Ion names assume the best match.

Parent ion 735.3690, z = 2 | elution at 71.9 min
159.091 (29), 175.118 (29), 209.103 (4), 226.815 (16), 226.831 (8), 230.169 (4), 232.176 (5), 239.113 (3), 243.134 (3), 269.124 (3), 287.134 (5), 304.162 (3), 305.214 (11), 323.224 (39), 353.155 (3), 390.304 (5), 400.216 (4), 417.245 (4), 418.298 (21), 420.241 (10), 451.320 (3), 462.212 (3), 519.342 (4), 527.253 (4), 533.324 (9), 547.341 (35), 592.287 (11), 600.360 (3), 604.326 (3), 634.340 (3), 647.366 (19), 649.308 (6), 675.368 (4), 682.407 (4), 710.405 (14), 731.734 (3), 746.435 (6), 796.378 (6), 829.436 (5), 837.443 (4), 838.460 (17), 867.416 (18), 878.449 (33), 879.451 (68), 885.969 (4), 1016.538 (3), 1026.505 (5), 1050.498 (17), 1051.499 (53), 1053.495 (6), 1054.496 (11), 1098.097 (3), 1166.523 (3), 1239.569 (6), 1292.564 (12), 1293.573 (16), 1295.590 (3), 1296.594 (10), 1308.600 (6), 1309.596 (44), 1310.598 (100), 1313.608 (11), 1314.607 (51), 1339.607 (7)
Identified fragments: y1 +R = 175.118, y2 +E = 304.162, y3 +I = 417.245, y7 = 878.449, y9 +GD = 1050.498, b1 +(tmtpro)-D = 420.241, b3 +GD = 592.287, b4 +G = 649.308, b5 +F = 796.378, b6 +A = 867.416, b7 +W = 1053.495, y2-NH3 = 287.134, y3-NH3 = 400.216, internal GFAW = 462.212, Imm-W = 159.091, cleaved tag = 305.214
Possible identities:
* (tmtpro)-DGDGFAWIER - 0.85
* (tmtpro)-DGDGFAWLER - 0.10
Molecular formula: C60[13C]7H97N15[15N]2O20 | Theoretical neutral mass: 1468.7271 Da | Error: -2.5 ppm | Share of listed intensity explained: 23% | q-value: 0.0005 | Stretches of unproven order: G2-D3

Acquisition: The digest was prepared with trypsin. Tandem mass spectra were obtained on Orbitrap Fusion Lumos.